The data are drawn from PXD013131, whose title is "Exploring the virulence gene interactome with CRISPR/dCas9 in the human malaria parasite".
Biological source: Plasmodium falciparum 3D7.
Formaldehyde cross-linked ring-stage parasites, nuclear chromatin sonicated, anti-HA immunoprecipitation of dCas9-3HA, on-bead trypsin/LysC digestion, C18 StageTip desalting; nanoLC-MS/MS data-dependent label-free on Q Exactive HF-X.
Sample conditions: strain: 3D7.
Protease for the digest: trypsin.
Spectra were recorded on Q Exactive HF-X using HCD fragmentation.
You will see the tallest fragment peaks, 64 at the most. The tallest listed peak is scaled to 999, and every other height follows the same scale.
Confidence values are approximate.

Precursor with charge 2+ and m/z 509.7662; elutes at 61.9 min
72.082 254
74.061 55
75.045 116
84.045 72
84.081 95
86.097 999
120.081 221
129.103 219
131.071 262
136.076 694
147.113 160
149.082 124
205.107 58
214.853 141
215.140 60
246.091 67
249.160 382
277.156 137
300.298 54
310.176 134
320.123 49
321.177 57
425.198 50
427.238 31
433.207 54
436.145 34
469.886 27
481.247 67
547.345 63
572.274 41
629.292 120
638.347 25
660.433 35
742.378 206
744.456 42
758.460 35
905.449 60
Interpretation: IYLGFDYK, probability 0.99
Mods: none | Share of listed intensity explained: 70% | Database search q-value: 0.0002 | Protein: Translocon component PTEX88 (PF3D7_1105600, Q8IIU7) | Taxon: Plasmodium falciparum | Measured neutral mass: 1017.518 Da | Order taken from the database: none
Peak labels: 147.113: y(1) +K, 310.176: y(2) +Y, 425.198: y(3) +D, 572.274: y(4) +F, 629.292: y(5) +G, 742.378: y(6) +L, 905.449: y(7) +Y, 277.156: b(2) +IY, 129.103: y(1)-H2O, 249.160: a(2), 320.123: internal GFD, 433.207: internal LGFD, 481.247: internal YLGF, 84.081: immonium K-NH3, 86.097: immonium L/I, 120.081: immonium F, 136.076: immonium Y